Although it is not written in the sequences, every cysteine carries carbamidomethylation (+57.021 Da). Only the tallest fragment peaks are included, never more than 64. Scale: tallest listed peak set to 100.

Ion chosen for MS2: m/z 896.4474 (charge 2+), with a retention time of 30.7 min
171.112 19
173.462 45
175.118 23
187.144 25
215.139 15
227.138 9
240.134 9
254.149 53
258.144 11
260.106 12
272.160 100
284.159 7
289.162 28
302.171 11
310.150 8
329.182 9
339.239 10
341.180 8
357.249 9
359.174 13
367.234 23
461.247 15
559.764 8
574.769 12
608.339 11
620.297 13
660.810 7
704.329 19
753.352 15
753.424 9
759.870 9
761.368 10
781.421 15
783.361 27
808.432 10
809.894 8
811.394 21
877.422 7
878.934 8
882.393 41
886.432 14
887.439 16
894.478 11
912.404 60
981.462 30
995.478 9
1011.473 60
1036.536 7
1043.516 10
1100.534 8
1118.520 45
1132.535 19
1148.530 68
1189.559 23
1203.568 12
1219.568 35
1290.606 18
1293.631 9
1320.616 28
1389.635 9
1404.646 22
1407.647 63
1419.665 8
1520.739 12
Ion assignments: no ion series assigned
Ranked matches: no peptide assigned

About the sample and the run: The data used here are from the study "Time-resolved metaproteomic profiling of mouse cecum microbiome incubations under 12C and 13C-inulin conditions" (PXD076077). Cleaved with trypsin. The fragmentation method was HCD, and the measurements were made on Orbitrap Fusion.